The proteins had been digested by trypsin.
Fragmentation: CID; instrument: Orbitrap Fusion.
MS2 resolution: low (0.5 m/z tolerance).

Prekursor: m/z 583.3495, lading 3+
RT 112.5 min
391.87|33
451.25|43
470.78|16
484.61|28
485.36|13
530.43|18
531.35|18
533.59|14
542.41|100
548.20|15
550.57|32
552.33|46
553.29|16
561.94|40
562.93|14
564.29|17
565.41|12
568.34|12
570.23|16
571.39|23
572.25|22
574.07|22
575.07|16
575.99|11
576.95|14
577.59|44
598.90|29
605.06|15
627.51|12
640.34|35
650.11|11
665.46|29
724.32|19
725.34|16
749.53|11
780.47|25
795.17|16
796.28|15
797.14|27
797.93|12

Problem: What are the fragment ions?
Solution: 451.25 = y1, 552.33 = y2, 665.46 = y3, 780.47 = y4, 391.87 = b4++, 542.41 = b6++, 598.90 = b7++, 640.34 = a3 or b8-H2O++, 577.59 = precursor-H2O+++, 553.29 = y2 isotope

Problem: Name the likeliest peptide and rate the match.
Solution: (+304.21)-IIHNWDLTK(+304.21) (99%)

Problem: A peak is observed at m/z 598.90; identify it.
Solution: The peak at m/z 598.90 comes from b7++, that is, the first 7 residues (IIHNWDL), charge 2+.